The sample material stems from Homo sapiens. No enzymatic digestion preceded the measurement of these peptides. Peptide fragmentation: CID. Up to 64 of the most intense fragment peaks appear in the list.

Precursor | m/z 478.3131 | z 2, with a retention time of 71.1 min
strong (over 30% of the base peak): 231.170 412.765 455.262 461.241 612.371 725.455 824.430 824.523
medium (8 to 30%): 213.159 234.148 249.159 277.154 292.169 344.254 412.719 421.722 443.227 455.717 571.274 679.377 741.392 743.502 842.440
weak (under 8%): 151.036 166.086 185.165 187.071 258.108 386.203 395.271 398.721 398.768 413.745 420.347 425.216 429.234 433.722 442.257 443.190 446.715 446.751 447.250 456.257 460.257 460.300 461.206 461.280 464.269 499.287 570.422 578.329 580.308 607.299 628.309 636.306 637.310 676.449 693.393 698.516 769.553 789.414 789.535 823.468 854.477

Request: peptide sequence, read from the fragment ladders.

At charge 2+, a precursor m/z of 478.3131 gives a neutral mass of 954.612 Da.

y series, reading in from the C-terminus, initial value water plus a proton (19.018):
y2 231.170: +212.152 = tentatively L/I + V, order unknown
y3 344.254: +113.084 = L/I
y5 570.422: +226.168 = perhaps L/I + L/I
y6 698.516: +128.094 = K
y7 769.553: +71.037 = A
Mass difference, last y ion to MH+: 186.07 = tentatively W, or A + D, or E + G, order unknown

Reading the b ions from the N-terminus, with a proton (1.007) as the start:
b(n) 187.071: +186.064 = tentatively W, or A + D, or E + G, order unknown
b(n) 258.108: +71.037 = A
b(n) 386.203: +128.095 = K
b(n) 499.287: +113.084 = L/I
b(n) 612.371: +113.084 = L/I
b(n) 725.455: +113.084 = L/I
b(n) 824.523: +99.068 = V
How far from the last b ion to MH+ minus water? 113.09 = L/I

That gives {186.064}AKLLLVL; these steps do not settle the rest. L is written for L/I.

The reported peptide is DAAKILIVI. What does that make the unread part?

186.064: DA, 186.064 by calculation
Its calculated mass is 954.611 Da, and the precursor gives 954.612.

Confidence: 99%
Annotation: b8 824.523, b7 725.455, b8(2+) 412.765, b6 612.371, y2 231.170, y3 344.254, y2-H2O 213.159, y7 769.553, y6 698.516, b2 187.071, b4 386.203, b5 499.287, y5 570.422, b3 258.108